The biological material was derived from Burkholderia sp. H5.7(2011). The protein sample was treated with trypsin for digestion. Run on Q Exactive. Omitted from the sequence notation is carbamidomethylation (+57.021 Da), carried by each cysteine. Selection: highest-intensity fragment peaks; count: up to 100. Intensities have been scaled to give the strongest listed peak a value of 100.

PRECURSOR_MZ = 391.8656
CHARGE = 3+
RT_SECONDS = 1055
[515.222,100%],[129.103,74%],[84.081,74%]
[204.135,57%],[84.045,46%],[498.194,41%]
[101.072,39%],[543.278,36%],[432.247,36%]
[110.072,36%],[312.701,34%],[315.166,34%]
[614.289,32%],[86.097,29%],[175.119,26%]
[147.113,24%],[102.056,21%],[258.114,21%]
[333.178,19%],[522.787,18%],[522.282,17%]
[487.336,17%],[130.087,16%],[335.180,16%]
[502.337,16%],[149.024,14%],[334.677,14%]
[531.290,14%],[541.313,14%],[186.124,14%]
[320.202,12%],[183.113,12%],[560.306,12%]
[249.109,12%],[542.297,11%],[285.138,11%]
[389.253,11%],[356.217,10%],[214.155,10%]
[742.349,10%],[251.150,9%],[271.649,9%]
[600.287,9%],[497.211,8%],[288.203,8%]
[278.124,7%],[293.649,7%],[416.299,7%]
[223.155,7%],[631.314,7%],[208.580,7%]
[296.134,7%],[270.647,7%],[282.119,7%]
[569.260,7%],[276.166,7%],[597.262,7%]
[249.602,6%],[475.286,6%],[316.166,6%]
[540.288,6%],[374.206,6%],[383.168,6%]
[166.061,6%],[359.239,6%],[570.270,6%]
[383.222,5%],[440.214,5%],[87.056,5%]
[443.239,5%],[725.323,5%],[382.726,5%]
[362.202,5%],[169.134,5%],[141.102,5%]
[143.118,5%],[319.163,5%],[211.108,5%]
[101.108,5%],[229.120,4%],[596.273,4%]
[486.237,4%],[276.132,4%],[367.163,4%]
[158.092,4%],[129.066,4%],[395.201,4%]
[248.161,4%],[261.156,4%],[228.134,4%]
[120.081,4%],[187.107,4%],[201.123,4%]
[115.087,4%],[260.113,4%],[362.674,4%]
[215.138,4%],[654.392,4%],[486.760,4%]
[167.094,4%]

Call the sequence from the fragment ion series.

The precursor has m/z 391.8656 and charge 3+, which gives a neutral mass of 1172.575 Da.

y-ion series, C-terminus onward, starting at 19.018 (water plus a proton):
y1 147.113: +128.095 = K
y2 204.135: +57.022 = G
y3 333.178: +129.043 = E
y4 432.247: +99.069 = V
y5 560.306: +128.059 = Q
Last y ion to whole peptide (MH+): 613.28 = a stretch that the mass alone does not identify

b-ion ladder, read starting at the N-terminus, from a single proton (1.007):
b? 515.222: +514.215 = a stretch that the mass alone does not identify
b? 614.289: +99.067 = V
b? 742.349: +128.060 = Q

What the steps support is [514.215 Da]VQVEGK; they leave the rest open.

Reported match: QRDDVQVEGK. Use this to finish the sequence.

Gap 514.215 -> QRDD (514.214)
Total: 1172.579 Da calculated, 1172.575 Da from the precursor.

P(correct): 0.99
Annotated peaks:
84.05: immonium E-H2O
84.08: immonium K-NH3
101.07: a1
101.11: immonium K
102.06: immonium E
129.10: y1-H2O
130.09: y1-NH3
147.11: y1
167.09: y3++
186.12: y2-H2O
187.11: y2-NH3
201.12: int VE-CO
204.14: y2
211.11: int VE-H2O
228.13: int VQ
229.12: int VE
249.11: b4-H2O++
249.60: b4-NH3++
258.11: b4++
271.65: y5-H2O++
315.17: y3-H2O
333.18: y3
362.67: b6-H2O++
383.17: b3-NH3
432.25: y4
497.21: b4-H2O
498.19: b4-NH3
515.22: b4
542.30: y5-H2O
543.28: y5-NH3
560.31: y5
597.26: b5-NH3
614.29: b5
725.32: b6-NH3
742.35: b6